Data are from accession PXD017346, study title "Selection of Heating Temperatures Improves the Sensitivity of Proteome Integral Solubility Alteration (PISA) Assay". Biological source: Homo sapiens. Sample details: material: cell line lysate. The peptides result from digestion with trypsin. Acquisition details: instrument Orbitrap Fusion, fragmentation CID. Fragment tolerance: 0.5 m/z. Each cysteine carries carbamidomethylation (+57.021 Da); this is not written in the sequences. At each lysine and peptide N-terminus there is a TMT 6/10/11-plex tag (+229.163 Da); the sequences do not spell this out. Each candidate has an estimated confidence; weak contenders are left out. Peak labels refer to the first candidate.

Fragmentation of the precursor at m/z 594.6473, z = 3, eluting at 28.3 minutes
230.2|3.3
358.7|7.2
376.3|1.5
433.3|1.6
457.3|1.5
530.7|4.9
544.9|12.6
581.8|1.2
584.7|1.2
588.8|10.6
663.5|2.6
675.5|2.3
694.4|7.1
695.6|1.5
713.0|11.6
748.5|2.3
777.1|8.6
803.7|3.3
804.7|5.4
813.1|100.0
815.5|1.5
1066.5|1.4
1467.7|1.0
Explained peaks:
376.3  y1
433.3  y2
694.4  y4
663.5  y9(2+)
713.0  y10(2+)
748.5  y11(2+)
457.3  b3
544.9  b8(2+)
675.5  b10(2+)
588.8  p-H2O(3+)
695.6  y4 isotope
Suggested sequence: GAVYSMVEFNGK with a sodium ion in place of a proton (+21.982 Da) (unlocalised)
Estimated confidence: 0.90
Protein: DNA damage-binding protein 1 (DDB1, Q16531)
Residues: 868-879
Species: Homo sapiens